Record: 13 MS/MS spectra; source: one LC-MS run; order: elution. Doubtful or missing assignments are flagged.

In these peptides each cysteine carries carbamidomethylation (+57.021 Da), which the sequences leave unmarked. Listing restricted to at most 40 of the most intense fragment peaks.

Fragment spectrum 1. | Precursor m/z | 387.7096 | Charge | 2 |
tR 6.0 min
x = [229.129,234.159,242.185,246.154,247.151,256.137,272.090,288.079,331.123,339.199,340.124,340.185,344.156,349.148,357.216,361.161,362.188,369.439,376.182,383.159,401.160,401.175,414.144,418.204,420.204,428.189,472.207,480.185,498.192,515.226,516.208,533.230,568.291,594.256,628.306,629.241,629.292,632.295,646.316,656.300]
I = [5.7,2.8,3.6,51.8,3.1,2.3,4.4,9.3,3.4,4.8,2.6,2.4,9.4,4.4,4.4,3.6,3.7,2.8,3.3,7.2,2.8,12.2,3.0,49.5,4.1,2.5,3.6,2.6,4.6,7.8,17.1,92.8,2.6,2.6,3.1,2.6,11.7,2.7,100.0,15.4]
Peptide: KLDGDAR, very high
Elemental formula: C31H55N11O12 | Precursor mass error: +1.9 ppm | Share of listed intensity explained: 79% | Taxon: Caulobacter vibrioides | Order not shown by the fragments: G4-D5, A6-R7
Assigned peaks:
229.129: y2-NH3
242.185: b2
246.154: y2
339.199: b3-H2O
340.185: b3-NH3
344.156: y3-NH3
357.216: b3
401.175: y4-NH3
418.204: y4
515.226: y5-H2O
516.208: y5-NH3
533.230: y5
628.306: y6-H2O
629.292: y6-NH3
646.316: y6

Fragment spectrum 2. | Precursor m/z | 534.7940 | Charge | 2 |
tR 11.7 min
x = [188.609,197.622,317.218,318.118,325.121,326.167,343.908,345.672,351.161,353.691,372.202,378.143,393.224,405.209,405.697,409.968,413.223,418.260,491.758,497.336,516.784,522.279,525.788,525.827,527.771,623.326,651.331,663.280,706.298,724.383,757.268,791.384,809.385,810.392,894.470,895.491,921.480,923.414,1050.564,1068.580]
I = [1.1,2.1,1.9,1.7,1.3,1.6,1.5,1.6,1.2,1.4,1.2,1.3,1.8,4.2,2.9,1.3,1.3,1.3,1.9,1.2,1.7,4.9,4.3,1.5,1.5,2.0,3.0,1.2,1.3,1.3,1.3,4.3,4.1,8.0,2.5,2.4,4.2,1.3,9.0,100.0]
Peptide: RVHEETGLK, high
Elemental formula: C45H77N15O15 | Precursor mass error: +1.0 ppm | Share of listed intensity explained: 67% | Taxon: Caulobacter vibrioides | Order not shown by the fragments: R1-E4, L8-K9
Assigned peaks:
317.218: y3
326.167: b5²⁺
418.260: y4
522.279: b4
525.788: prec-H2O²⁺
623.326: a5
651.331: b5
791.384: b7-H2O
809.385: b7
894.470: y8-H2O
1068.580: prec

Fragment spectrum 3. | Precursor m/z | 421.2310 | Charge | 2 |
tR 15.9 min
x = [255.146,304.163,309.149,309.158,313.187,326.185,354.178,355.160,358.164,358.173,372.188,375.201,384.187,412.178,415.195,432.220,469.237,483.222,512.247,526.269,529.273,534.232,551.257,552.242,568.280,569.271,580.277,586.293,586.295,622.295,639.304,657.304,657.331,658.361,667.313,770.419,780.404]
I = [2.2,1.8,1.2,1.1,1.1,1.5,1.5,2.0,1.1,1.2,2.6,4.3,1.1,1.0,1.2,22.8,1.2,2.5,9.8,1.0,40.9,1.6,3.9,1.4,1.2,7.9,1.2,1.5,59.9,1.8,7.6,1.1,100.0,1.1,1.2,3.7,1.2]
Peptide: ALAGPGAER, very high
Elemental formula: C35H60N12O12 | Precursor mass error: +2.5 ppm | Share of listed intensity explained: 86% | Taxon: Caulobacter vibrioides | Order not shown by the fragments: E8-R9
Assigned peaks:
304.163: y2
313.187: b4
355.160: int PGAE
358.173: y3-NH3
375.201: y3
415.195: y4-NH3
432.220: y4
512.247: y5-NH3
529.273: y5
568.280: y6-H2O
569.271: y6-NH3
586.295: y6
657.331: y7
770.419: y8

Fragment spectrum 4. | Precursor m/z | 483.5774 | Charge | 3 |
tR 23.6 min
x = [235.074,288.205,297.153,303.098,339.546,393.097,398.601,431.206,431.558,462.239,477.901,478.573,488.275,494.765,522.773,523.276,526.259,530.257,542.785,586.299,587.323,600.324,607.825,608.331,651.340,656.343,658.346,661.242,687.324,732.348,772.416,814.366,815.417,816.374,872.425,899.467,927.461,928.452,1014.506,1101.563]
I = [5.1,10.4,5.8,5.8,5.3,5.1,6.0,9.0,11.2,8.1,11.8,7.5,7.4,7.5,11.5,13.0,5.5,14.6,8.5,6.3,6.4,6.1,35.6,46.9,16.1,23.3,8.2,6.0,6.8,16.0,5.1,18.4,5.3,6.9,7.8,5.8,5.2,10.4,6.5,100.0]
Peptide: M(ox)SLGGVRDEAEIR, very high
Elemental formula: C58H101N19O22S | Precursor mass error: +1.0 ppm | Share of listed intensity explained: 54% | Taxon: Caulobacter vibrioides | Order not shown by the fragments: G5-R7, D8-E11, I12-R13
Assigned peaks:
235.074: b2
288.205: y2
462.239: prec-CH4SO³⁺
477.901: prec-NH3³⁺
522.773: y9²⁺
523.276: y9²⁺ isotope
607.825: y11²⁺
608.331: y11²⁺ isotope
651.340: y12²⁺
732.348: y6
1101.563: y10

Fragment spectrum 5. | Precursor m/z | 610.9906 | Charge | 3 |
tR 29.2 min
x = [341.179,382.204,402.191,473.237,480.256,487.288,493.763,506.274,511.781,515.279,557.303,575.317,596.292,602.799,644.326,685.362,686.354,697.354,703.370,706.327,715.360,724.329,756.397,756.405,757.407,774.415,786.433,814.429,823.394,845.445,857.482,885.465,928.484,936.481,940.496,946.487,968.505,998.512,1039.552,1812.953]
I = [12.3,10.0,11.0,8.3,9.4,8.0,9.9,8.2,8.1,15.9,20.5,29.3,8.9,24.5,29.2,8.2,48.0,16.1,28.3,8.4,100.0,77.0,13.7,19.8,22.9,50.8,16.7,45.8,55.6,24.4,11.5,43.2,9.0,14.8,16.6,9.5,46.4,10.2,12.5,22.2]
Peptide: KGESLEAVATAAQSNVQK, very high
Elemental formula: C76H131N23O29 | Precursor mass error: +0.9 ppm | Share of listed intensity explained: 63% | Taxon: Caulobacter vibrioides | Order not shown by the fragments: K1-S4, S14-K18
Assigned peaks:
402.191: b4
487.288: a5
493.763: b10²⁺
515.279: b5
557.303: y5-H2O
575.317: y5
644.326: b6
685.362: y6-H2O
686.354: y6-NH3
697.354: b7-H2O
703.370: y6
715.360: b7
756.397: y7-H2O
774.415: y7
786.433: a8
814.429: b8
845.445: y8
885.465: b9
928.484: y9-H2O
946.487: y9
968.505: b10-H2O
1039.552: b11-H2O
Probably co-isolated: GAGTLVEDYAAR/2 at m/z 611.81, with y4 480.256, y6 724.329, y7 823.394, y8 936.481

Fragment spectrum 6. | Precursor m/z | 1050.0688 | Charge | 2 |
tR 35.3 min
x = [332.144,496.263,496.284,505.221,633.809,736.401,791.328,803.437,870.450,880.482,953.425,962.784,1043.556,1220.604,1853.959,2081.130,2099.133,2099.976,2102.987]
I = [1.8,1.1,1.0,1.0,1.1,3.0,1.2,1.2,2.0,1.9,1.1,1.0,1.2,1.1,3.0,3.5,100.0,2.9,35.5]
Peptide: LPEGVKPAMDRDFVIANVK, low
Assigned peaks:
496.284: b5
870.450: b16²⁺
880.482: y16²⁺
1853.959: b17
2099.133: prec

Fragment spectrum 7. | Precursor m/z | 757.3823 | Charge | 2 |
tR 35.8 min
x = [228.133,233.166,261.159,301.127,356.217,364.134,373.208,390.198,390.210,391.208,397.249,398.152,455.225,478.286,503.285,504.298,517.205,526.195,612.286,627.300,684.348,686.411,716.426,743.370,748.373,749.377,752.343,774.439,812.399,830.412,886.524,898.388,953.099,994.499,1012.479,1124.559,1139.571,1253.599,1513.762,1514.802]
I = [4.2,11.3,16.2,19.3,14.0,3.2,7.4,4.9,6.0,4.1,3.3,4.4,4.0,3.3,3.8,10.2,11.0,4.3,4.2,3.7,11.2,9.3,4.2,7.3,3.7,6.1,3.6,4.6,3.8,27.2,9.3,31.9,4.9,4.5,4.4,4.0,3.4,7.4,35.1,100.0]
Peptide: FLELLSEHGDPEK, high
Elemental formula: C68H104N16O23 | Precursor mass error: +2.7 ppm | Share of listed intensity explained: 25% | Taxon: Caulobacter vibrioides | Order not shown by the fragments: F1-L2, S6-D10, P11-K13
Assigned peaks:
233.166: a2
261.159: b2
356.217: int LEL
373.208: y3
390.198: b3
503.285: b4
627.300: y11²⁺
748.373: prec-H2O²⁺
898.388: y8
1124.559: y10
1253.599: y11

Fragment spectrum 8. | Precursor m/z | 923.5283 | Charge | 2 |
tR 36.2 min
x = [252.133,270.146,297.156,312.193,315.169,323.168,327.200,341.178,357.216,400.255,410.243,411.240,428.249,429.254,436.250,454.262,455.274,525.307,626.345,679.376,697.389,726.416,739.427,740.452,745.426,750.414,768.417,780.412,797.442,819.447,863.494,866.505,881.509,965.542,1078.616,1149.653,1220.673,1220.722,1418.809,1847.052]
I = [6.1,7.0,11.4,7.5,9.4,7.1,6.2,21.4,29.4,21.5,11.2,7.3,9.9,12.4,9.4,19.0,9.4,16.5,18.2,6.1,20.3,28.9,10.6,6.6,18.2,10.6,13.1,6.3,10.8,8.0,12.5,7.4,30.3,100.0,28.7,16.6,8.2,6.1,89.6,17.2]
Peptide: TAIAAPTAALPAAPTPAGGVK, high
Elemental formula: C83H140N22O25 | Precursor mass error: +3.3 ppm | Share of listed intensity explained: 75% | Taxon: Caulobacter vibrioides | Order not shown by the fragments: T1-A4, P11-A12, P14-K21
Assigned peaks:
252.133: int APT-H2O
270.146: int APT
327.200: int AIAA
357.216: b4
400.255: a5
410.243: b5-H2O
428.249: b5
525.307: b6
626.345: b7
679.376: b8-H2O
697.389: b8
726.416: y8
745.426: y17²⁺
750.414: b9-H2O
768.417: b9
780.412: y9-NH3
797.442: y9
863.494: b10-H2O
881.509: b10
965.542: y11
1078.616: y12
1149.653: y13
1220.722: y14
1418.809: y16

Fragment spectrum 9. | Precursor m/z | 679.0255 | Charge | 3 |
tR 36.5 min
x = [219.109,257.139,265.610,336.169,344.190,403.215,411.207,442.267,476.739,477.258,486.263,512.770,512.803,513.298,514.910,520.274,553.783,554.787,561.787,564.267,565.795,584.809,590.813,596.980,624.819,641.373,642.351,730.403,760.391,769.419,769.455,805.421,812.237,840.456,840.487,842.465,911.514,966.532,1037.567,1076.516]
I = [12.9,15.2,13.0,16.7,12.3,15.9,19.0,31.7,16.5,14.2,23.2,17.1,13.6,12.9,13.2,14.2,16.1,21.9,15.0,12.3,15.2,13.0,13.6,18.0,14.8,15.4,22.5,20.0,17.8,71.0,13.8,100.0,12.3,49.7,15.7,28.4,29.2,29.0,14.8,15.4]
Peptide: SPVGHVDIFATAAGAAGAPTPK, high
Elemental formula: C91H143N25O28 | Precursor mass error: +0.6 ppm | Share of listed intensity explained: 36% | Taxon: Caulobacter vibrioides | Order not shown by the fragments: S1-I8, F9-A12, G14-G17, P19-K22
Assigned peaks:
403.215: b8²⁺
442.267: y4
513.298: y5
553.783: b11-H2O²⁺
624.819: b13-H2O²⁺
769.419: y9
805.421: b8
840.456: y10

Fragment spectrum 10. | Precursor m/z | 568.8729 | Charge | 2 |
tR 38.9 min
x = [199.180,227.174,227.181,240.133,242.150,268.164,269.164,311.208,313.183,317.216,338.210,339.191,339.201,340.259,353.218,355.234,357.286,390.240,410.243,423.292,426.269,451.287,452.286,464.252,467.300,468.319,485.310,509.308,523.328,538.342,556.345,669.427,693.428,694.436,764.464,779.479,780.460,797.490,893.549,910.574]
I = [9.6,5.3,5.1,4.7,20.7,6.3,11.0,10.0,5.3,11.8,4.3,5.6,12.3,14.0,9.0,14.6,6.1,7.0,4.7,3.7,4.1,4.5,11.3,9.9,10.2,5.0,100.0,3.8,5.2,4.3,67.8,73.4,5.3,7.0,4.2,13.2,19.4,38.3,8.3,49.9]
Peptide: LILQIAPAVAK, very high
Elemental formula: C54H97N13O13 | Precursor mass error: -1.4 ppm | Share of listed intensity explained: 78% | Taxon: Caulobacter vibrioides | Order not shown by the fragments: P7-A8, V9-K11
Assigned peaks:
199.180: a2
227.174: b2
240.133: int APA
242.150: int LQ
268.164: int PAV
317.216: y3
339.201: int APAV
340.259: b3
353.218: int IAPA
355.234: int ILQ
426.269: int LQIA
451.287: b4-NH3
468.319: b4
485.310: y5
556.345: y6
669.427: y7
780.460: y8-NH3
797.490: y8
893.549: y9-NH3
910.574: y9

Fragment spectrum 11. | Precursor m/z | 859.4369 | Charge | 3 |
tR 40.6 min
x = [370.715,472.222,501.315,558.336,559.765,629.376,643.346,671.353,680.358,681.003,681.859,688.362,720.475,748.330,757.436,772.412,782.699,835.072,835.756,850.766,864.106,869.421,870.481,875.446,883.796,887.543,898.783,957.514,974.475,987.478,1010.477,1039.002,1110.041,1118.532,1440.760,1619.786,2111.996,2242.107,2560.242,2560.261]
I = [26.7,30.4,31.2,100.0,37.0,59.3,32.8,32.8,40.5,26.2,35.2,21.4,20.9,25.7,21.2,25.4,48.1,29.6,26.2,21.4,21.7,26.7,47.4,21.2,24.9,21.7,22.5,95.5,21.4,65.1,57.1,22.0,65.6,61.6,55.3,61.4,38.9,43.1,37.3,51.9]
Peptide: RFPLEAGVSPGFTVMDDQAGAAIAR, high
Elemental formula: C113H178N32O35S | Precursor mass error: +1.4 ppm | Share of listed intensity explained: 49% | Taxon: Caulobacter vibrioides | Order not shown by the fragments: R1-E5, A6-V8, P10-T13, A21-R25
Assigned peaks:
501.315: y5
558.336: y6
559.765: y11²⁺
629.376: y7
643.346: b5
671.353: b13-H2O²⁺
680.358: b13²⁺
757.436: y8
870.481: b8
957.514: b9
974.475: b18²⁺
987.478: y10
1118.532: y11
1440.760: b14-H2O
1619.786: y16

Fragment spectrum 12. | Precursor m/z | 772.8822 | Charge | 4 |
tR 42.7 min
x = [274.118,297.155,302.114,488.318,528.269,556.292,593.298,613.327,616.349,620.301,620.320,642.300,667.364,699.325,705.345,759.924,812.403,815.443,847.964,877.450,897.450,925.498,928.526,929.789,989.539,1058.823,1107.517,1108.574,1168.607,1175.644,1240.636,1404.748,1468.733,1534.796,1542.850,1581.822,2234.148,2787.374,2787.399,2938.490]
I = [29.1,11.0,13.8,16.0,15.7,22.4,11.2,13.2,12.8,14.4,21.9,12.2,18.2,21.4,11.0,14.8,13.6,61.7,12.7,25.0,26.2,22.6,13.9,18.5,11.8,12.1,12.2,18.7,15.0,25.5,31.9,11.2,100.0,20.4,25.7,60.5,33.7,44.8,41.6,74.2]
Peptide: DWVTNVHDTYYLIGTAAGPHPYPVM(ox)VR, high
Elemental formula: C142H206N36O40S | Precursor mass error: +2.7 ppm | Share of listed intensity explained: 39% | Taxon: Caulobacter vibrioides | Order not shown by the fragments: D1-W2, V3-Y11, G14-A16, P19-H20, P21-R27
Assigned peaks:
274.118: a2
297.155: int AAGP
302.114: b2
556.292: y9²⁺
620.320: y11²⁺
847.964: y16²⁺
877.450: y7
929.789: y25³⁺
1168.607: y10
1404.748: y14-CH4SO
1468.733: y14
1581.822: y15
2787.399: y25

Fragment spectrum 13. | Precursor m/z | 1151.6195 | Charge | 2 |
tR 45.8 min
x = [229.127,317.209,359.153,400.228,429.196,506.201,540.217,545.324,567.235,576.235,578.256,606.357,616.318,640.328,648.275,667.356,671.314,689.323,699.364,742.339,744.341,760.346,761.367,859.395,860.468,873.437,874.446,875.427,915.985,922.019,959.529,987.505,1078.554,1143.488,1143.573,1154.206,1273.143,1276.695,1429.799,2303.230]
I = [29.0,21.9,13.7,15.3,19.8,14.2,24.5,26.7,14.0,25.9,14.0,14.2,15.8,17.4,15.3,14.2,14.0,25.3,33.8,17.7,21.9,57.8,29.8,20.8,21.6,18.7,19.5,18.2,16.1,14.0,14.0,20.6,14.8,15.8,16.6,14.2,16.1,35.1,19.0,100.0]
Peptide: AM(ox)LEDIAILTGAQVVSEDIGIK, low; alternatively AM(ox)LEDIAILTGAQVVSEDLGIK, low
Leucine and isoleucine cannot be told apart here.
Assigned peaks (top candidate):
429.196: int EDIA
545.324: y5
576.235: b5
671.314: b6-H2O
689.323: b6
742.339: b7-H2O
760.346: b7
860.468: y8
873.437: b8
874.446: b8 isotope
959.529: y9
1429.799: y14

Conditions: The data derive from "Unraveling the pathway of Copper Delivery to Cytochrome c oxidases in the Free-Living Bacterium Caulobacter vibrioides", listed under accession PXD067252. Organism of origin: Caulobacter vibrioides NA1000. Conditions of this sample: strain: NA1000; material: whole cells. Cleavage enzyme: trypsin. Spectrometer: timsTOF Pro.